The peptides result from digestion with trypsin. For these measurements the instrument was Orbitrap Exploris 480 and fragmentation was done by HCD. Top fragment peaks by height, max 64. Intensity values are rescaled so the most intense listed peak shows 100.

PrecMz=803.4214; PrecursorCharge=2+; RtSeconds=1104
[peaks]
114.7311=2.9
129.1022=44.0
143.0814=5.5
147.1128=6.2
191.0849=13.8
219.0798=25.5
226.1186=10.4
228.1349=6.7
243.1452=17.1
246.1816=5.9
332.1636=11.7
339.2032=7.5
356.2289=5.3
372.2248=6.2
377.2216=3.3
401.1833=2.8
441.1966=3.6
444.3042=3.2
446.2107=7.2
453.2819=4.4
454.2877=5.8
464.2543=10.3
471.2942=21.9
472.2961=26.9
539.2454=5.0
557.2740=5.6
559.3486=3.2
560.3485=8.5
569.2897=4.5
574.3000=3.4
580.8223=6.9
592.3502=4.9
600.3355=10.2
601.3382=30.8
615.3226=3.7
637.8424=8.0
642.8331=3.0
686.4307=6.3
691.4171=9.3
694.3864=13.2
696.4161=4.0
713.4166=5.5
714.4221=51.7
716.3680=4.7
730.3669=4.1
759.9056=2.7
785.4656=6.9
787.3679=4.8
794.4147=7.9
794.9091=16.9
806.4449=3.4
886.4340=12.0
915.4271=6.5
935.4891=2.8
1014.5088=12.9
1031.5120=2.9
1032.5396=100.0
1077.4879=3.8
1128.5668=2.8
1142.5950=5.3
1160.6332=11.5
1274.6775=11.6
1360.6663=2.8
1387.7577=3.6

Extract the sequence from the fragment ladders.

A precursor at m/z 803.4214 with charge 2+ means a neutral mass of 1604.828 Da.

From the C-terminus, the y series, with water plus one proton (19.018) as its origin:
y1 147.1128: +128.0950 = K
y2 246.1816: +99.0688 = V
y3 377.2216: +131.0400 = M
y4 464.2543: +87.0327 = S
y5 592.3502: +128.0959 = K
y6 691.4171: +99.0669 = V
y7 806.4449: +115.0278 = D
y8 935.4891: +129.0442 = E
y9 1032.5396: +97.0505 = P
y10 1160.6332: +128.0936 = K
y11 1274.6775: +114.0443 = N
y12 1387.7577: +113.0802 = L/I
Final y -> MH+: 218.08 = possibly A + M(+15.99), or M + S (order not shown)

Start at 1.007 (a proton) and follow the b series from the N-terminus:
b2 219.0798: +218.0725 = possibly A + M(+15.99), or M + S (order not shown)
b3 332.1636: +113.0838 = L/I
b4 446.2107: +114.0471 = N
b5 574.3000: +128.0893 = K
b ion 915.4271: +341.1271 = a gap that this step does not resolve
b ion 1142.5950: +227.1679 = possibly K + V (order not shown)
b ion 1360.6663: +218.0713 = possibly A + M(+15.99), or M + S (order not shown)
From the final b ion to the full peptide (MH+, water subtracted): 227.16 = possibly K + V (order not shown)

Sequence with mass gaps: [218.0725]LNKPEDVKSMVK. Leu and Ile weigh the same, so both are written L.

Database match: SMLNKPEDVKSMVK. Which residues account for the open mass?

Gap 218.0725 -> SM (218.073)
Whole peptide: calculated 1604.827 Da, measured 1604.828.

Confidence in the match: 99%
Peak labels:
ion	m/z
y1	147.1128
y2	246.1816
y3	377.2216
y4	464.2543
y5	592.3502
y6	691.4171
y7	806.4449
y8	935.4891
y9	1032.5396
y10	1160.6332
y10(2+)	580.8223
y11	1274.6775
y11(2+)	637.8424
y12	1387.7577
y12(2+)	694.3864
y13(2+)	759.9056
b2	219.0798
b3	332.1636
b4	446.2107
b5	574.3000
b8	915.4271
b10	1142.5950
b12	1360.6663
b13(2+)	730.3669
y1-H2O	129.1022
b5-NH3	557.2740
a2	191.0849
prec-H2O(2+)	794.4147
prec-NH3(2+)	794.9091
internal LN	228.1349
internal NK	243.1452
internal LNK	356.2289
internal PEDV	441.1966
internal LNKP	453.2819
internal PEDVK	569.2897